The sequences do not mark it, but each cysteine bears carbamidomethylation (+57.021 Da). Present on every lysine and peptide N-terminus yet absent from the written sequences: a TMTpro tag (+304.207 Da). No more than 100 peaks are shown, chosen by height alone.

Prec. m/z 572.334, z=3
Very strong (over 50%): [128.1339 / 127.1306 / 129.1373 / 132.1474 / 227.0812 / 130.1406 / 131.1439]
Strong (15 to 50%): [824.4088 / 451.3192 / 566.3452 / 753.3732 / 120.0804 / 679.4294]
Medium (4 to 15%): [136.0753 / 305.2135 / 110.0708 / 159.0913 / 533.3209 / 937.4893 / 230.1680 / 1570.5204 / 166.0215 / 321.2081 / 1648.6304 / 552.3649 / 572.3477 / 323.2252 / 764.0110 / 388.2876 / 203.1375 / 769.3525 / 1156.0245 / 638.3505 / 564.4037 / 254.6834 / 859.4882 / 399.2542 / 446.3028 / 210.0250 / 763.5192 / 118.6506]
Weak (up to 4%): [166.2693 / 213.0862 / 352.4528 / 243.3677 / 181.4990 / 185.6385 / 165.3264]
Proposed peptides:
- FADDALVIDK - 99%
Modified residues: only the fixed ones; Formula: C66[13C]14H129N13[15N]4O23; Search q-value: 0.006
Assignments: reporter ion 128.1339 | reporter ion 127.1306 | reporter ion 129.1373 | reporter ion 132.1474 | reporter ion 130.1406 | reporter ion 131.1439 | b5 824.4088 | y1 451.3192 | y2 566.3452 | b4 753.3732 | imm F 120.0804 | y3 679.4294 | whole tag 305.2135 | b6 937.4893 | b3 638.3505

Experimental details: The protease used was trypsin. These spectra were measured on Orbitrap Exploris 480. Peaks come from MaxQuant's processed lists, in which most multiply charged fragments are given as 1+.